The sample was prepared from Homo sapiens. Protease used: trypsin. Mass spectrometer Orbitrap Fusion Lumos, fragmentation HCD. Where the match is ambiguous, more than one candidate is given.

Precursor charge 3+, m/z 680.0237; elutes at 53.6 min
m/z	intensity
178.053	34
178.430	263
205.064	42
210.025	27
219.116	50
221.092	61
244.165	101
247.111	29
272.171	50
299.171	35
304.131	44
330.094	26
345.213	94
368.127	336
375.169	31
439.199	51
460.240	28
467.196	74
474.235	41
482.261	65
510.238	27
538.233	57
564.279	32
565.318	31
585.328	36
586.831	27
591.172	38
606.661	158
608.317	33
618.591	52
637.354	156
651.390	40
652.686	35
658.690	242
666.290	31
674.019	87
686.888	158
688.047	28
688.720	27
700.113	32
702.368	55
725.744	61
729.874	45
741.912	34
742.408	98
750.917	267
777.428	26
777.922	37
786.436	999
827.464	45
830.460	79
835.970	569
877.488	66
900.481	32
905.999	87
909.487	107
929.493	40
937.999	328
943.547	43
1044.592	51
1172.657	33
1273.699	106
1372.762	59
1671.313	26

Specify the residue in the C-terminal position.
Lysine, written K.

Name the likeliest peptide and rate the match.
YGM[Oxidation]VAQVTQTLKLEDTPK - very high, 99%

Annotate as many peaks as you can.
internal-GM[Oxidation] 205.064, internal-M[Oxidation]V-28 219.116, b2 221.092, y2 244.165, internal-M[Oxidation]V 247.111, internal-VAQ 299.171, b3-64 304.131, y3 345.213, b3 368.127, internal-GM[Oxidation]VA 375.169, a4 439.199, y4 460.240, b4 467.196, b5-64 474.235, a5 510.238, b5 538.233, y10^2 586.831, y16^3 606.661, y11^2 637.354, precursor-64^3 658.690, b6 666.290, precursor-18^3 674.019, y12^2 686.888, y6 702.368, y13-18^2 741.912, y13-17^2 742.408, y13^2 750.917, y14-18^2 777.428, y14-17^2 777.922, y14^2 786.436, y15-17^2 827.464, y7 830.460, y15^2 835.970, y16-64^2 877.488, y16-18^2 900.481, y17-64^2 905.999, y16^2 909.487, y17-17^2 929.493, y17^2 937.999, y8 943.547, y9 1044.592, y10 1172.657, y11 1273.699, y12 1372.762